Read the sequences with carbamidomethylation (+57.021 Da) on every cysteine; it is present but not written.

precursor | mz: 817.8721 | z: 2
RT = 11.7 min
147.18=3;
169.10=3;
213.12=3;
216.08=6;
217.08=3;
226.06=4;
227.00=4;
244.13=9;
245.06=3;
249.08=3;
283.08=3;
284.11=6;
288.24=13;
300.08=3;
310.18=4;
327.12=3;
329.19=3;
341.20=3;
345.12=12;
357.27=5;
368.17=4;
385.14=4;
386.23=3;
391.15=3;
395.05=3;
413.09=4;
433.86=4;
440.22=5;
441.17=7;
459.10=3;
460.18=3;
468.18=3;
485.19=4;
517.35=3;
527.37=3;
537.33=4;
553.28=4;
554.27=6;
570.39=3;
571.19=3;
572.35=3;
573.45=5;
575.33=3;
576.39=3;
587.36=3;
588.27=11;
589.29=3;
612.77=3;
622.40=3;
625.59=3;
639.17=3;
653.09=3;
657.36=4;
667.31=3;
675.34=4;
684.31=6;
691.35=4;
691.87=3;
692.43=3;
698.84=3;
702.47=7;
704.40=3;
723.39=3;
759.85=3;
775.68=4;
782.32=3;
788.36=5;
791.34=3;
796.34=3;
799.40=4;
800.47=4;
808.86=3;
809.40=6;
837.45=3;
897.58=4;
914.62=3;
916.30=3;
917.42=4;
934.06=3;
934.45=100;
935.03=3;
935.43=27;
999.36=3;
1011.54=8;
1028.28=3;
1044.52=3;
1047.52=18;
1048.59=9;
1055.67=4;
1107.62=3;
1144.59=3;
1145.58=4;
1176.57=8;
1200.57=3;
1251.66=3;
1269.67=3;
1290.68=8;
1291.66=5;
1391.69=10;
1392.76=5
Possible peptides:
1. NETNELPSCNSEIK | confident, 99%
Chemical formula: C65H107N19O28S
Calculated monoisotopic mass: 1633.7254 Da
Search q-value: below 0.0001
From protein: GIY-YIG domain-containing protein (Nmar_0889, A9A274)
Position in protein: 88-101
Fragment matches: {"147.18": "y1", "216.08": "a2", "226.06": "b2-H2O", "244.13": "b2", "327.12": "b3-H2O", "345.12": "b3", "441.17": "b4-H2O", "572.35": "y5-H2O", "588.27": "b5", "589.29": "b5 13C", "684.31": "b6-NH3", "837.45": "y7", "917.42": "y8-NH3", "934.45": "y8", "1047.52": "y9", "1048.59": "y9 13C", "1176.57": "y10", "1290.68": "y11", "1291.66": "y11 13C", "1391.69": "y12", "1392.76": "y12 13C"}

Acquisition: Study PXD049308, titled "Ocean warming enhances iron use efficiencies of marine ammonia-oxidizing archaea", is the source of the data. Taxonomy: Nitrosopumilus maritimus SCM1. Recorded for this sample: strain: SCM1; material: whole cells; medium: trace metal clean medium with 1 mM ammonia. The sample was digested using trypsin. Note that the instrument was Orbitrap Fusion. Expect fragment mass errors of up to 0.5 m/z.